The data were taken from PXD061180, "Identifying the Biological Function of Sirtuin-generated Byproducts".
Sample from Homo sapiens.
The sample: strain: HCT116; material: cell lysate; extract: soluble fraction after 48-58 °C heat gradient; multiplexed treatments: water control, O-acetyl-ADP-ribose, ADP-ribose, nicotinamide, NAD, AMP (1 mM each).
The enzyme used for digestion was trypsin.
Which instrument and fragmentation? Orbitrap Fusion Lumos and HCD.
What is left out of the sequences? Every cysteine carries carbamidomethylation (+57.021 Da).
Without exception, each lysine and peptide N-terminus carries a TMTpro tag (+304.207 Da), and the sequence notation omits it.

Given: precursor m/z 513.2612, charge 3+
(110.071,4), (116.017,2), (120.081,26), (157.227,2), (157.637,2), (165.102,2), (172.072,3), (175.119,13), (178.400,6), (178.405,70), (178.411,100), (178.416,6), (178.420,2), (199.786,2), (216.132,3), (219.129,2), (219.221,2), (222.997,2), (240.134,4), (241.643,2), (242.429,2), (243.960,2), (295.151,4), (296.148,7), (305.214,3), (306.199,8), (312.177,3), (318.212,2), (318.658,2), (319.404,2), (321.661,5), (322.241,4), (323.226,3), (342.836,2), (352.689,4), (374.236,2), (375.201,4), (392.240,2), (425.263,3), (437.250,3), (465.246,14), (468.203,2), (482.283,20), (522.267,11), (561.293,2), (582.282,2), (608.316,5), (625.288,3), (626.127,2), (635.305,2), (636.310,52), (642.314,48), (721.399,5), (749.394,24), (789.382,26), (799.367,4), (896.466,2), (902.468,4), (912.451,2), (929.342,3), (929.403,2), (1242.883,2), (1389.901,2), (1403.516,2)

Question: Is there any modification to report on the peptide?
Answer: No modifications to list.

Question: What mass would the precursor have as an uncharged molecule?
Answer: 1536.762 Da [(m/z − 1.00728) × 3].

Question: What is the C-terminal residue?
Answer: R = arginine.

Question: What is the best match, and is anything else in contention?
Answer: CGNLFCGLHR (confident, 99%)

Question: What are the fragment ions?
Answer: 636.310: b3 | 642.314: y5 | 789.382: y6 | 120.081: imm. F | 749.394: b4 | 482.283: y4 | 465.246: b1 | 175.119: y1 | 522.267: b2 | 321.661: y5++ | 721.399: a4 | 608.316: a3 | 375.201: internal NLF | 902.468: y7 | 295.151: y2-NH3 | 110.071: imm. H | 425.263: y3 | 625.288: y5-NH3 | 312.177: y2 | 172.072: internal GN | 305.214: intact tag | 437.250: a1 | 468.203: internal CGLH | 896.466: b5 | 241.643: y4++

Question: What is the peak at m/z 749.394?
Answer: m/z 749.394 corresponds to b4, i.e. the first 4 residues (CGNL), charge 1+.

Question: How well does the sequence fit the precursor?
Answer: The error is +0.2 ppm relative to the theoretical m/z of 513.2611.